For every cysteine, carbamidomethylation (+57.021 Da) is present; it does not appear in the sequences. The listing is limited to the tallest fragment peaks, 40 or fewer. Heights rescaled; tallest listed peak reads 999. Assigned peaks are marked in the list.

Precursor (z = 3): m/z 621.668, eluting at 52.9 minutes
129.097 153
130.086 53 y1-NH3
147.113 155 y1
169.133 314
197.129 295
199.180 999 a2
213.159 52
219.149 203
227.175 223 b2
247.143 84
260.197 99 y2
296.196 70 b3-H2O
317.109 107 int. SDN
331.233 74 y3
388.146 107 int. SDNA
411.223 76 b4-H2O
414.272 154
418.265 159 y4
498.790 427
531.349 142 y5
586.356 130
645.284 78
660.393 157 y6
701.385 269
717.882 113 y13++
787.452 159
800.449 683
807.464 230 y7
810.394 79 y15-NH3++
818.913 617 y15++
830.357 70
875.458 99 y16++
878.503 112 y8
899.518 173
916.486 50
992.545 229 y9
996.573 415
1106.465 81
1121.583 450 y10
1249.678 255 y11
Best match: LLSDNAKENAFELSALK
Probability: 0.99
Calculated monoisotopic mass: 1861.9785 Da; Matched intensity: 55%; Protein match: Probable vacuolar protein sorting-associated protein 16 homolog (SMACR_00085, A0A8S8ZK09); Species: Sordaria macrospora; Observed mass: 1861.982 Da
Apparently also in the isolation window: VFPVVDTAPAVK (2+), giving 247.14 = b2 | 414.27 = y4 | 586.36 = y6 | 701.39 = y7 | 800.45 = y8 | 899.52 = y9 | 996.57 = y10

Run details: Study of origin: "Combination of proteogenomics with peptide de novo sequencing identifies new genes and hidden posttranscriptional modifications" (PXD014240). Sample from Sordaria macrospora. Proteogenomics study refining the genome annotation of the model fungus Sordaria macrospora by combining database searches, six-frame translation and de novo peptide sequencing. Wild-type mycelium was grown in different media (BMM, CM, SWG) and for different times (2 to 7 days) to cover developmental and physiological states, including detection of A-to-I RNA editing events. Sample details: strain: R19027 (wild type); genotype: wild type; genome: PRJNA391581; material: mycelium; time: 7 days; medium: BMM liquid medium; method: trypsin digestion, pH 8. For digestion, trypsin was used.